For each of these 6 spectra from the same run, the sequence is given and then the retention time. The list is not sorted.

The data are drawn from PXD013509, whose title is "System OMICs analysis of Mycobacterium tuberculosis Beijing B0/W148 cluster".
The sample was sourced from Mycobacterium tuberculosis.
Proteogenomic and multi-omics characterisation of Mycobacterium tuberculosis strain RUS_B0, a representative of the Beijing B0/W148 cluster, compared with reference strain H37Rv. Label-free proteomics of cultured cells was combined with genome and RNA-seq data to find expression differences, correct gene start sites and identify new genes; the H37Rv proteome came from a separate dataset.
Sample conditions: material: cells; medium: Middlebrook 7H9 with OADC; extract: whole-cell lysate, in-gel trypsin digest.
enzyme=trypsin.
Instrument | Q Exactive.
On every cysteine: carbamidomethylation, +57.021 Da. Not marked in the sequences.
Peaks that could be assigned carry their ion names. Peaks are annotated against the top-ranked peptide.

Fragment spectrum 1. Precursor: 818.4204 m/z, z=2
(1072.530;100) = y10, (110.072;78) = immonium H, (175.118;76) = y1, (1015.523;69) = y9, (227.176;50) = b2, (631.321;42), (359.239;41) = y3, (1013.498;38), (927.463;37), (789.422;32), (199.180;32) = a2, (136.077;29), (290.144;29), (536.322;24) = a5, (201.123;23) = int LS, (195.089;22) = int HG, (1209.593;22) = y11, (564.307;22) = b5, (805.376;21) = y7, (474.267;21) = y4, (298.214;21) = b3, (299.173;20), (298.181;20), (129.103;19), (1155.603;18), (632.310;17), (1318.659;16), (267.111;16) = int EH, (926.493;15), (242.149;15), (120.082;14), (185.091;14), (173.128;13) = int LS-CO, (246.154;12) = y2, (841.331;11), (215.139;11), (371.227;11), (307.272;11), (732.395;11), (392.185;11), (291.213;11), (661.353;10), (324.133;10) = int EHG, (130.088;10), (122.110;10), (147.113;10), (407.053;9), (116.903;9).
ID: ILAEHGPLSEDDIAR (almost certain)
RT: 32.0 min

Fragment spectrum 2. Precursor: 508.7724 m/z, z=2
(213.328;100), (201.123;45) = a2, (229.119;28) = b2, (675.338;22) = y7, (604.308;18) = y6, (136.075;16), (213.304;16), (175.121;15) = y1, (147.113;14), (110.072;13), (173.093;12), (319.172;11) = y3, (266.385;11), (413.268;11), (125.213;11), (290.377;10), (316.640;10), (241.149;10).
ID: DLLAEGVSGR (almost certain)
RT: 31.0 min

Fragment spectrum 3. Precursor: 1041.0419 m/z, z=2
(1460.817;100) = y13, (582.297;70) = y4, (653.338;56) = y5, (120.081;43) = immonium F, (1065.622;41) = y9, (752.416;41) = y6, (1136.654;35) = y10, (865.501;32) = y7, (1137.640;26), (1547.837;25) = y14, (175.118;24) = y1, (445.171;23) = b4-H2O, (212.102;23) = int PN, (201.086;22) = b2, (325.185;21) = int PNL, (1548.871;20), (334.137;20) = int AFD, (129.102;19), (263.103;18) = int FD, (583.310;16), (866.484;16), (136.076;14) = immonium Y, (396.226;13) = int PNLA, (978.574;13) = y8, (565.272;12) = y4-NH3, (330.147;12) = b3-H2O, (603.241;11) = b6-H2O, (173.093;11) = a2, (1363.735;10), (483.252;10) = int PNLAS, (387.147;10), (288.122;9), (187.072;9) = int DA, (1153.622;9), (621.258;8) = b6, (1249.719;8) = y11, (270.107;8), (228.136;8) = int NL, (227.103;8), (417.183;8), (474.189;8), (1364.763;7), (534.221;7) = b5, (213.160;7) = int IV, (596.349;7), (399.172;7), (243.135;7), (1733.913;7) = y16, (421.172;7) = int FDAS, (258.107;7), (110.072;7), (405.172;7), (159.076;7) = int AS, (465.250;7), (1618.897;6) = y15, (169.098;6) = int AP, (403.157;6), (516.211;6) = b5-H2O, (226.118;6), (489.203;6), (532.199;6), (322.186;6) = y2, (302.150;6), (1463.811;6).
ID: EAFDASPNLASLIVAPYFR (almost certain)
RT: 75.3 min

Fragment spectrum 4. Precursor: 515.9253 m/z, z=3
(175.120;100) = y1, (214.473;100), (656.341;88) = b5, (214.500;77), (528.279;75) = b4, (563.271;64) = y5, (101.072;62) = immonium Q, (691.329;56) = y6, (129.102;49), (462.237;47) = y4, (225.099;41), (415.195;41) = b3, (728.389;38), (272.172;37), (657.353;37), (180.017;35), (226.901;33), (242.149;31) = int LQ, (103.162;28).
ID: REELQAQQTAESR (almost certain)
RT: 13.4 min

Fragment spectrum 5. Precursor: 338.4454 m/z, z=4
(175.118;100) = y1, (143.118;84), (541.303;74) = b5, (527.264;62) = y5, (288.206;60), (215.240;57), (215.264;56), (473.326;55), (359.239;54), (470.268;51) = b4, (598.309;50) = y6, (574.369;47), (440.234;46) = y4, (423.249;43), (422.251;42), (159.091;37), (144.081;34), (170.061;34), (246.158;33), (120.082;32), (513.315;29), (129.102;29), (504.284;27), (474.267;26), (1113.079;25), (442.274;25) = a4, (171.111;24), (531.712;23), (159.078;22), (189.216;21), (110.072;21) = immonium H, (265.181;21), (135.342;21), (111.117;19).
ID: ARIEAIVASGAHR (almost certain)
RT: 21.1 min

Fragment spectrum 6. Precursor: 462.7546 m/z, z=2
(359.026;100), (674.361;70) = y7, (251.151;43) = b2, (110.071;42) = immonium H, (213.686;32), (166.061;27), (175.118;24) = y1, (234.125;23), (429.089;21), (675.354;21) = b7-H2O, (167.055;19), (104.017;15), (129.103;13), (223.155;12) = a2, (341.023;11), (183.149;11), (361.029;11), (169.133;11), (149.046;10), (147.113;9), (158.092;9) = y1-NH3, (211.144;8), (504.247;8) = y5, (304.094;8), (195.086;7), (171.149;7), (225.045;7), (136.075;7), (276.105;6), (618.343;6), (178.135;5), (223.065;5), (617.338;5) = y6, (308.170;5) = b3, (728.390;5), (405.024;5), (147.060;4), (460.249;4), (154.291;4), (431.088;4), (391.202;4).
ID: LHGLNASGR (almost certain)
RT: 13.8 min